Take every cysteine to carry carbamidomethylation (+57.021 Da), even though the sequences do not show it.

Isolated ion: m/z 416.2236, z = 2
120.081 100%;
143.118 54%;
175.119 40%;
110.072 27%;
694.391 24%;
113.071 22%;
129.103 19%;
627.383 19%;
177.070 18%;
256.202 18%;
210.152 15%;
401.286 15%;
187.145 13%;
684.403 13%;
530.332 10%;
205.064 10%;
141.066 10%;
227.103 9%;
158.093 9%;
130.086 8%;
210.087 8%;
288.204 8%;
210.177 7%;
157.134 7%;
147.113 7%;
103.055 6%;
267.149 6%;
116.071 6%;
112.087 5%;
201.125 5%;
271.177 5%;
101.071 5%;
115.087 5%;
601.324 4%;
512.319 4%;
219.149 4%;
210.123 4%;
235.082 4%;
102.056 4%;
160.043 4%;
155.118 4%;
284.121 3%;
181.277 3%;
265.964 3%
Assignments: 175.119: y1 | 288.204: y2 | 401.286: y3 | 530.332: y4 | 627.383: y5 | 684.403: y6 | 205.064: b2 | 158.093: y1-NH3 | 271.177: y2-NH3 | 512.319: y4-H2O | 141.066: b2-CH4SO | 177.070: a2 | 102.056: imm E | 112.087: imm R-NH3
Call: M[Oxidation]GPELLR
Match probability: 99%
Competing matches: none
Modifications: oxidation on M1; Theoretical neutral mass: 830.4320 Da; Mass error: +0.7 ppm; Intensity explained: 29%; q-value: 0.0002; Protein: Proline--tRNA ligase (proS, Q0K6Q0); Position in protein: 89-95; Taxon: Cupriavidus necator; Stretches of unproven order: none

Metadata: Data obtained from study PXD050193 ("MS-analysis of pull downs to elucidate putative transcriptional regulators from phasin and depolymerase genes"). The sample comes from Cupriavidus necator H16. Sample details: strain: Re2058/pCB113 (derived from H16); material: promoter pull-down eluate from crude protein extract; medium: mineral salts medium with canola oil and urea; treatment: promoter DNA pull-down. Proteolysis: trypsin. Acquisition was done on Q Exactive HF. Peaks come from MaxQuant's processed lists, in which most multiply charged fragments are given as 1+.